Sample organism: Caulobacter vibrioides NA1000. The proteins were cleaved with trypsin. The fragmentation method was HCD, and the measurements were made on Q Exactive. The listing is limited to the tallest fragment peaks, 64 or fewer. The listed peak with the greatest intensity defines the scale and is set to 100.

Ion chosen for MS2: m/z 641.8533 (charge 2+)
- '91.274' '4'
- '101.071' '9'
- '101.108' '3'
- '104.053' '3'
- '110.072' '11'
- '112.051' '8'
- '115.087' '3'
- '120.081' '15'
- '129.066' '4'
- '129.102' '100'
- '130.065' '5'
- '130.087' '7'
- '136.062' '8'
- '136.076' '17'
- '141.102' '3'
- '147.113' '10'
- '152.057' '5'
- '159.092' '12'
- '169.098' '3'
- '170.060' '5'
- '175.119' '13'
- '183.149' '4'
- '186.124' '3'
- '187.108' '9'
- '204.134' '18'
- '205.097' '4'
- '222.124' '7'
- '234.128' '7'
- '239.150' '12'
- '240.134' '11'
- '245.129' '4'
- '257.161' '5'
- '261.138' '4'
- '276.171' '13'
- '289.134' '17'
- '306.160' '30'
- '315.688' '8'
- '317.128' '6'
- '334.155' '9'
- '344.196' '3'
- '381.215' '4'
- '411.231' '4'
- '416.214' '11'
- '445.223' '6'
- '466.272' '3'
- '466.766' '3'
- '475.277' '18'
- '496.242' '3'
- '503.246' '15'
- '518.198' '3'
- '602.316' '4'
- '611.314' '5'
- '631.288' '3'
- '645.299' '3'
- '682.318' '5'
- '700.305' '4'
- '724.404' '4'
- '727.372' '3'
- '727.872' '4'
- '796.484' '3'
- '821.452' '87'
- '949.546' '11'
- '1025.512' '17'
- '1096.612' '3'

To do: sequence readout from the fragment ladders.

The 2+ precursor ion, m/z 641.8533, has neutral mass 1281.692 Da.

With water plus a proton (19.018) as the starting point, the y ladder from the C-terminus reads:
y1 175.119: +156.101 = R
y(n) 611.314: +436.195 = an unassigned stretch
y(n) 724.404: +113.090 = L/I
y(n) 821.452: +97.048 = P
y(n) 949.546: +128.094 = K
y(n) 1096.612: +147.066 = F
Intact peptide (MH+) less the final y ion: 186.09 = W

From these steps alone: WFKPL{436.195}R. Leu and Ile weigh the same, so both are written L.

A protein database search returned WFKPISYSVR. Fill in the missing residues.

436.195: SYSV, 436.196 by calculation
Calculated mass 1281.687 Da; observed 1281.692 Da.

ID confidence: 0.99
What each peak is: Imm-K = 101.108; Imm-F = 120.081; Imm-Y = 136.076; Imm-W = 159.092; y1 = 175.119; y2-NH3 = 257.161; y5(2+) = 306.160; b2 = 334.155; y3-NH3 = 344.196; y7(2+) = 411.231; b3-NH3 = 445.223; y8-H2O(2+) = 466.272; y8-NH3(2+) = 466.766; y8(2+) = 475.277; y5 = 611.314; y6 = 724.404; y7 = 821.452; y8 = 949.546; y9 = 1096.612